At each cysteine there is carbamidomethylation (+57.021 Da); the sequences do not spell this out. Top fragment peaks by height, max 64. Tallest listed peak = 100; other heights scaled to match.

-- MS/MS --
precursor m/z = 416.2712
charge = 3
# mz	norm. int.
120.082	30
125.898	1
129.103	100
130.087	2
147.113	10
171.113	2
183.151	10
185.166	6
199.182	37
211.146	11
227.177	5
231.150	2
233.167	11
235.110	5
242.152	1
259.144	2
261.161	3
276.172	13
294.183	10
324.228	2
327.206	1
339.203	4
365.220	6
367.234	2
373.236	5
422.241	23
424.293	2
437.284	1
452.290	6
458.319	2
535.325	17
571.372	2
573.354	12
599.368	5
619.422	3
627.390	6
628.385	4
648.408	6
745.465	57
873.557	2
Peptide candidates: {"LIFKPLIGAFK": "99%"}
Formula: C64H103N13O12
Monoisotopic mass: 1245.7849 Da
Bonds covered: 9 of 10
Marked peaks: imm F = 120.082; y1-H2O+ = 129.103; y1-NH3+ = 130.087; y1+ = 147.113; int. IG = 171.113; int. PL-CO = 183.151; a2+ = 199.182; int. PL = 211.146; b2+ = 227.177; int. IF-CO = 233.167; int. IGA = 242.152; int. IF = 261.161; y2-H2O+ = 276.172; y2+ = 294.183; int. PLI = 324.228; y3+ = 365.220; y7++ = 373.236; y4+ = 422.241; y8++ = 437.284; int. PLIGA = 452.290; y5+ = 535.325; y6+ = 648.408; y7+ = 745.465; y8+ = 873.557

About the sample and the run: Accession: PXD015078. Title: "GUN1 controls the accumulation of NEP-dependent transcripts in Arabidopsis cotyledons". Origin (species): Arabidopsis thaliana. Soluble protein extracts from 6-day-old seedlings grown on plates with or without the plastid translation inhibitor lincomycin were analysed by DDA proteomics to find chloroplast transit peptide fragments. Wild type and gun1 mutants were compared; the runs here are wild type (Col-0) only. Peptides were generated by digestion with trypsin. Note that the instrument was Q Exactive.